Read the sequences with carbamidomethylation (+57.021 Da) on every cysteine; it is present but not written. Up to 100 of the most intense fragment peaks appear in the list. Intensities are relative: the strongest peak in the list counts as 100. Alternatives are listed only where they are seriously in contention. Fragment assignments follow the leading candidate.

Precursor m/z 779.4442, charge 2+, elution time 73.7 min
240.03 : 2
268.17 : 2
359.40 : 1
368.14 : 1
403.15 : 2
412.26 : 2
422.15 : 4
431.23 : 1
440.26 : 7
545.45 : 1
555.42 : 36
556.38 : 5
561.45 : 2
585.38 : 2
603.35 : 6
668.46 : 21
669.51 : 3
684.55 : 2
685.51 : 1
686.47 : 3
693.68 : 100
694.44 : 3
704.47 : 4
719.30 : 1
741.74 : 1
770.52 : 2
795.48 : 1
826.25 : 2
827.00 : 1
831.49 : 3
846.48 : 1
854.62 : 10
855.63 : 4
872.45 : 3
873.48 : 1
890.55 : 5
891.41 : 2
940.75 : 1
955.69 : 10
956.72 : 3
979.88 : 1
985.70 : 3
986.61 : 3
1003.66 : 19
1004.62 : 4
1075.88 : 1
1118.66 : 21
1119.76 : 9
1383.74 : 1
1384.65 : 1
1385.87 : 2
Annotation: 555.42 (y5), 668.46 (y6 +L), 854.62 (y7 +W), 955.69 (y8 +T), 1118.66 (y9 +Y), 1385.87 (y12 +PGI), 693.68 (y12^2), 440.26 (b5), 603.35 (b6 +Y), 704.47 (b7 +T), 890.55 (b8 +W), 1003.66 (b9 +L), 684.55 (y12-H2O^2), 585.38 (b6-H2O), 686.47 (b7-H2O), 872.45 (b8-H2O), 985.70 (b9-H2O), 770.52 (precursor-H2O^2), 556.38 (y5 isotope), 669.51 (y6 isotope), 855.63 (y7 isotope), 873.48 (b8-H2O isotope), 891.41 (b8 isotope), 956.72 (y8 isotope), 1004.62 (b9 isotope), 1119.76 (y9 isotope)
Leading candidate: TAPGIYTWLPLGLR
Estimated confidence: 0.99
Chemical formula: C75H116N18O18 | Calculated monoisotopic mass: 1556.8715 Da | Explained intensity: 88% | Bonds covered: 6 of 13 | Protein: Proline--tRNA ligase (proS, U1F940) | Species: Cutibacterium granulosum | Order taken from the database: T1-A2, P3-I5, P10-R14

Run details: Sample origin: Cutibacterium granulosum DSM 20700. The enzyme used for digestion was trypsin. Fragmentation by CID; spectra measured on Orbitrap Fusion Lumos. Fragment masses are of low resolution, good to about 0.5 m/z.